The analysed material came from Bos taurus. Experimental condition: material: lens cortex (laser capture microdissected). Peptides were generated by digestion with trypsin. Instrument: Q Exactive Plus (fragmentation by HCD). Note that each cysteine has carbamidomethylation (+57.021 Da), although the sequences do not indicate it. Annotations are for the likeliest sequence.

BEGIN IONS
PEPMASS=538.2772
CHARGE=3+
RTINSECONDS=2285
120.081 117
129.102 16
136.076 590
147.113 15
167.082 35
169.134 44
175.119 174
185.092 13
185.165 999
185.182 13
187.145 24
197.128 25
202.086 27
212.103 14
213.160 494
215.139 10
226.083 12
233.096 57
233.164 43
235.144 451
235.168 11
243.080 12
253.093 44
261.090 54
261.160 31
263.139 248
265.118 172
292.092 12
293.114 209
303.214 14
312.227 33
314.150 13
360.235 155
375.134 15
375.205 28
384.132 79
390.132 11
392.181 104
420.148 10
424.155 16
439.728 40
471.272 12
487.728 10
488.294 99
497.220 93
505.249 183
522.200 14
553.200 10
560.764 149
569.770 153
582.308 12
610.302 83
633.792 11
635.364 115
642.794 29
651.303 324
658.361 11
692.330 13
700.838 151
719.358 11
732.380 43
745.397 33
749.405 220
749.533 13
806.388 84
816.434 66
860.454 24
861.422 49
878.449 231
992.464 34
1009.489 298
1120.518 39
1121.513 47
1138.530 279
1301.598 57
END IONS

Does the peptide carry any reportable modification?
No, none to report.

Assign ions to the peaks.
175.119 -> y1; 303.214 -> y2; 360.235 -> y3; 488.294 -> y4; 635.364 -> y5; 749.405 -> y6; 375.205 -> y6²⁺; 878.449 -> y7; 439.728 -> y7²⁺; 1009.489 -> y8; 505.249 -> y8²⁺; 1138.530 -> y9; 569.770 -> y9²⁺; 1301.598 -> y10; 651.303 -> y10²⁺; 700.838 -> y11²⁺; 213.160 -> b2; 312.227 -> b3; 471.272 -> y4-NH3; 732.380 -> y6-NH3; 861.422 -> y7-NH3; 992.464 -> y8-NH3; 1120.518 -> y9-H2O; 1121.513 -> y9-NH3; 560.764 -> y9-H2O²⁺; 642.794 -> y10-NH3²⁺; 185.165 -> a2; 233.096 -> EM-CO internal; 235.144 -> VY-CO internal; 243.080 -> EM-H2O internal; 261.090 -> EM internal; 263.139 -> VY internal; 265.118 -> YE-CO internal; 293.114 -> YE internal; 375.134 -> MEN internal; 390.132 -> EME internal; 392.181 -> VYE internal; 424.155 -> YEM internal; 522.200 -> MENF internal; 553.200 -> YEME internal; 120.081 -> immonium F; 136.076 -> immonium Y

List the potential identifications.
VIVYEMENFQGKR - very high, 99%

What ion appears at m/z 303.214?
The ion at m/z 303.214 is y2, corresponding to the last 2 residues (KR), charge 1+.

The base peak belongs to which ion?
That peak, m/z 185.165, is a2: the first 2 residues (VI), charge 1+, minus CO.

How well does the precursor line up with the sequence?
Calculated m/z: 538.2766; error: +1.2 ppm.

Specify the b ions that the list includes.
b2 and b3.